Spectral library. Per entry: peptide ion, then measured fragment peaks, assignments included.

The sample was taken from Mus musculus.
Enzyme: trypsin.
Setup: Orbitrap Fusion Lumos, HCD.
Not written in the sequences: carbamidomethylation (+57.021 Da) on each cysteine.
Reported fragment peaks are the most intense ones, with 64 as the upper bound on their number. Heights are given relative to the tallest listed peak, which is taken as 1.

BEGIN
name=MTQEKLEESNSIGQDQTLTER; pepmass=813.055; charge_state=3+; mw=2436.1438
MZ & height & Ion \\
120.902 & 0.042 &  \\
129.102 & 0.135 &  \\
144.216 & 0.042 &  \\
145.293 & 0.044 &  \\
160.078 & 0.084 &  \\
166.354 & 0.046 &  \\
175.118 & 0.122 & y1 \\
178.269 & 0.182 &  \\
242.150 & 0.109 &  \\
245.060 & 0.113 &  \\
246.509 & 0.049 &  \\
289.022 & 0.081 &  \\
289.114 & 0.070 & int(SNS) \\
299.171 & 0.111 & int(IGQ) \\
350.111 & 0.079 &  \\
389.105 & 0.070 &  \\
405.209 & 0.147 & y3 \\
411.081 & 0.060 &  \\
490.196 & 0.062 & b4 \\
518.297 & 0.084 & y4 \\
619.342 & 0.139 & y5 \\
639.291 & 0.114 & b11(2+) \\
731.368 & 0.083 & b6 \\
747.405 & 0.158 & y6 \\
748.398 & 0.098 &  \\
862.420 & 0.246 & y7 \\
921.393 & 0.106 &  \\
990.490 & 0.139 & y8 \\
1030.487 & 0.157 & y9-NH3 \\
1047.504 & 1.000 & y9 \\
1058.484 & 0.094 & b9-H2O \\
1160.592 & 0.111 & y10 \\
1190.569 & 0.087 &  \\
1383.582 & 0.084 &  \\
END
Probability correct: 0.99

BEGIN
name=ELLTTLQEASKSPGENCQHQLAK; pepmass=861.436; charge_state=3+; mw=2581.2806
MZ & height & Ion \\
129.102 & 0.169 & y1-H2O \\
148.817 & 0.104 &  \\
178.252 & 0.319 &  \\
178.271 & 0.660 &  \\
183.933 & 0.126 &  \\
197.129 & 0.165 &  \\
215.139 & 1.000 & a2 \\
216.137 & 0.149 & int(SK) \\
224.136 & 0.148 &  \\
225.125 & 0.153 & b2-H2O \\
228.654 & 0.136 &  \\
243.132 & 0.774 & b2 \\
356.221 & 0.197 & b3 \\
439.260 & 0.207 & b4-H2O \\
445.234 & 0.213 &  \\
522.291 & 0.171 &  \\
635.378 & 0.212 &  \\
641.307 & 0.165 & y11(2+) \\
642.302 & 0.149 &  \\
703.366 & 0.157 &  \\
743.361 & 0.178 &  \\
792.384 & 0.217 & y14(2+) \\
827.898 & 0.199 & y15(2+) \\
852.434 & 0.235 &  \\
852.937 & 0.557 &  \\
892.433 & 0.304 & y16(2+) \\
947.938 & 0.308 & y17-NH3(2+) \\
948.454 & 0.439 &  \\
956.456 & 0.405 & y17(2+) \\
998.495 & 0.234 & y8 \\
1012.996 & 0.383 & y18(2+) \\
1063.523 & 0.478 & y19(2+) \\
1105.535 & 0.280 & y20-NH3(2+) \\
1114.045 & 0.683 & y20(2+) \\
1170.600 & 0.343 & y21(2+) \\
1171.078 & 0.415 &  \\
1281.606 & 0.511 & y11 \\
1368.641 & 0.335 & y12 \\
1438.637 & 0.185 &  \\
1910.742 & 0.201 &  \\
END
Probability correct: 0.99

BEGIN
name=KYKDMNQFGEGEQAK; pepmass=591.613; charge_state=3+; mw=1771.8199
MZ & height & Ion \\
120.081 & 0.141 & immonium F \\
129.102 & 0.423 & y1-H2O \\
133.043 & 0.095 &  \\
139.050 & 0.097 &  \\
147.113 & 0.085 & y1 \\
175.119 & 0.113 &  \\
178.066 & 0.201 &  \\
178.262 & 0.190 &  \\
180.060 & 0.086 &  \\
187.072 & 0.088 &  \\
230.059 & 0.059 &  \\
244.165 & 0.103 &  \\
303.177 & 0.421 &  \\
306.045 & 0.054 &  \\
321.068 & 0.091 &  \\
323.065 & 0.189 &  \\
323.155 & 0.057 &  \\
329.182 & 0.082 & y3-NH3 \\
332.110 & 0.097 &  \\
333.103 & 0.073 &  \\
346.209 & 0.073 & y3 \\
390.689 & 0.052 & b6(2+) \\
391.185 & 0.061 &  \\
399.201 & 0.109 &  \\
399.693 & 0.062 &  \\
404.106 & 0.088 &  \\
406.102 & 0.165 &  \\
422.115 & 0.102 &  \\
423.112 & 0.071 &  \\
424.113 & 0.198 &  \\
437.691 & 0.092 &  \\
446.202 & 0.062 & b7-NH3(2+) \\
454.712 & 0.074 & b7(2+) \\
497.234 & 0.072 & y9(2+) \\
502.408 & 0.053 &  \\
505.740 & 0.055 &  \\
514.253 & 0.120 & y5-H2O \\
519.189 & 0.101 &  \\
532.271 & 0.244 & y5 \\
536.228 & 0.063 &  \\
582.245 & 0.111 &  \\
583.323 & 0.077 &  \\
585.937 & 0.085 & prec-NH3(3+) \\
644.299 & 0.690 & y6-NH3 \\
645.302 & 0.992 &  \\
648.290 & 0.054 &  \\
661.320 & 0.158 & y6 \\
700.327 & 0.069 & y7-H2O \\
718.335 & 1.000 & y7 \\
757.384 & 0.089 &  \\
758.391 & 0.194 &  \\
763.328 & 0.077 &  \\
780.373 & 0.054 & b6 \\
791.386 & 0.055 &  \\
823.380 & 0.067 &  \\
858.431 & 0.157 &  \\
859.432 & 0.396 &  \\
861.454 & 0.243 &  \\
865.406 & 0.429 & y8 \\
891.406 & 0.070 & b7-NH3 \\
908.434 & 0.102 & b7 \\
910.418 & 0.061 &  \\
976.447 & 0.077 & y9-NH3 \\
1021.459 & 0.068 &  \\
END
Probability correct: 0.99

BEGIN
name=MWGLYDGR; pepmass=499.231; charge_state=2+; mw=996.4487
MZ & height & Ion \\
120.080 & 0.041 &  \\
129.101 & 0.062 &  \\
130.064 & 0.051 &  \\
131.117 & 0.067 &  \\
136.075 & 0.092 & immonium Y \\
143.118 & 0.023 &  \\
147.112 & 0.032 &  \\
159.058 & 0.109 &  \\
159.091 & 0.087 & immonium W \\
170.059 & 0.030 &  \\
175.118 & 0.118 & y1 \\
178.258 & 0.104 &  \\
184.119 & 0.037 &  \\
187.086 & 0.085 &  \\
201.067 & 0.024 &  \\
232.140 & 0.303 & y2 \\
244.108 & 0.027 & int(WG) \\
244.166 & 0.031 &  \\
245.110 & 0.096 &  \\
246.155 & 0.029 &  \\
258.093 & 0.022 &  \\
273.105 & 0.027 &  \\
274.120 & 0.050 &  \\
276.119 & 0.034 &  \\
290.132 & 0.517 & a2 \\
291.093 & 0.022 &  \\
307.141 & 0.034 &  \\
318.126 & 0.118 & b2 \\
322.185 & 0.021 &  \\
344.073 & 0.057 &  \\
347.167 & 0.041 & y3 \\
367.271 & 0.069 &  \\
374.179 & 0.025 &  \\
375.148 & 0.067 & b3 \\
409.291 & 0.300 &  \\
424.702 & 0.024 & y7-H2O(2+) \\
425.198 & 0.087 & y7-NH3(2+) \\
433.214 & 0.028 &  \\
433.708 & 0.044 & y7(2+) \\
435.271 & 0.052 &  \\
439.309 & 0.055 &  \\
442.216 & 0.046 &  \\
469.323 & 0.312 &  \\
480.258 & 0.072 &  \\
481.258 & 0.074 &  \\
494.171 & 0.024 &  \\
510.232 & 0.133 & y4 \\
529.357 & 0.108 &  \\
564.315 & 0.060 &  \\
593.342 & 0.078 &  \\
594.341 & 0.099 &  \\
623.311 & 0.097 & y5 \\
660.316 & 0.051 &  \\
680.336 & 1.000 & y6 \\
693.356 & 0.070 &  \\
705.368 & 0.057 &  \\
706.362 & 0.039 &  \\
721.401 & 0.122 &  \\
722.408 & 0.159 &  \\
723.402 & 0.160 &  \\
735.345 & 0.026 &  \\
866.414 & 0.295 & y7 \\
882.436 & 0.038 &  \\
883.437 & 0.187 &  \\
END
Probability correct: 0.99

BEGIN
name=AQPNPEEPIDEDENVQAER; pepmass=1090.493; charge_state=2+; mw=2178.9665
MZ & height & Ion \\
142.275 & 0.017 &  \\
157.178 & 0.025 &  \\
157.290 & 0.027 &  \\
157.303 & 0.021 &  \\
167.081 & 0.042 &  \\
175.119 & 0.052 & y1 \\
178.253 & 0.071 &  \\
178.273 & 0.120 &  \\
183.076 & 0.073 & b2-NH3 \\
184.107 & 0.076 & int(PN-CO) \\
197.085 & 0.021 &  \\
197.166 & 0.021 &  \\
200.103 & 0.144 & b2 \\
212.103 & 0.454 & int(PN) \\
227.102 & 0.131 & int(PE) \\
245.059 & 0.028 &  \\
267.040 & 0.028 &  \\
284.487 & 0.023 &  \\
289.023 & 0.102 &  \\
304.163 & 0.032 & y2 \\
306.106 & 0.023 &  \\
306.571 & 0.023 &  \\
323.134 & 0.041 &  \\
356.144 & 0.394 & int(PEE) \\
359.136 & 0.026 &  \\
375.199 & 0.059 & y3 \\
411.083 & 0.054 &  \\
421.175 & 0.041 &  \\
438.197 & 0.085 & int(PNPE) \\
470.188 & 0.033 & int(NPEE) \\
503.257 & 0.090 & y4 \\
550.216 & 0.076 &  \\
566.278 & 0.038 & int(PEEPI) \\
567.237 & 0.214 & int(PNPEE) \\
591.141 & 0.040 &  \\
602.317 & 0.039 & y5 \\
681.310 & 0.031 & int(PEEPID) \\
707.819 & 0.106 & y12(2+) \\
716.371 & 0.057 & y6 \\
766.324 & 0.031 & b7 \\
845.409 & 0.098 & y7 \\
876.397 & 0.067 & y15-H2O(2+) \\
876.895 & 0.086 & y15-NH3(2+) \\
885.393 & 0.369 & y15(2+) \\
892.404 & 0.030 &  \\
893.390 & 0.029 &  \\
942.932 & 0.033 &  \\
960.439 & 0.107 & y8 \\
981.949 & 0.030 & y17-H2O(2+) \\
982.426 & 0.049 & y17-NH3(2+) \\
990.943 & 0.259 & y17(2+) \\
1046.487 & 0.028 &  \\
1073.556 & 0.057 &  \\
1204.510 & 0.186 & y10 \\
1317.589 & 0.046 & y11 \\
1397.631 & 0.050 & y12-NH3 \\
1414.644 & 1.000 & y12 \\
1414.936 & 0.032 &  \\
1525.672 & 0.050 & y13-H2O \\
1543.682 & 0.135 & y13 \\
1545.728 & 0.035 &  \\
1769.779 & 0.316 & y15 \\
1859.846 & 0.030 &  \\
1980.867 & 0.068 & y17 \\
END
Probability correct: 0.99